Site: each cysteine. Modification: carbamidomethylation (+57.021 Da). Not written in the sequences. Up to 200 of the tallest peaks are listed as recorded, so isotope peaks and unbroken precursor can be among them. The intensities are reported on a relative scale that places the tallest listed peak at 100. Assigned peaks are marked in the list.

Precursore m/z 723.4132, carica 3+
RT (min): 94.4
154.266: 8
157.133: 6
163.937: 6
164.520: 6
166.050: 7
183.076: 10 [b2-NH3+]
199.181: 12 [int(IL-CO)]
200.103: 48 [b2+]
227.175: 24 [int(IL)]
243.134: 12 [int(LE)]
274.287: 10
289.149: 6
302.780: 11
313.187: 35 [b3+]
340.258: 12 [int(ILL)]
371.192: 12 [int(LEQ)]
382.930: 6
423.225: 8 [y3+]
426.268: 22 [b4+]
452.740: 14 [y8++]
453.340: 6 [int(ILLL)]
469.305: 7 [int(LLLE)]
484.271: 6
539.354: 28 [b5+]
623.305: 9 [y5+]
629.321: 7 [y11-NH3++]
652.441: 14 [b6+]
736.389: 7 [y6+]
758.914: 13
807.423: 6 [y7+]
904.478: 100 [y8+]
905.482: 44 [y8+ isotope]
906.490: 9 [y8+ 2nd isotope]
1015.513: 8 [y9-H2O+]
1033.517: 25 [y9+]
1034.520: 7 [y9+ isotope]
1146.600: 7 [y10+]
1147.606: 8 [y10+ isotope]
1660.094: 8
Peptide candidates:
1. AQILLLLEQIEPALAEFEK, 99%
PTMs: none
Bonds covered: 12 of 18
Protein match: RE66761p (Tom70, Q8MT29)
Location: 375-393

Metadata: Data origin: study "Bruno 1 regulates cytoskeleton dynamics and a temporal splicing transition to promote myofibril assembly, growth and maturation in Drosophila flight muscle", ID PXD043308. Species: Drosophila melanogaster. Experimental condition: material: flight muscle. Protease: trypsin. Peptides were fragmented with HCD and the spectra were recorded on Q Exactive HF.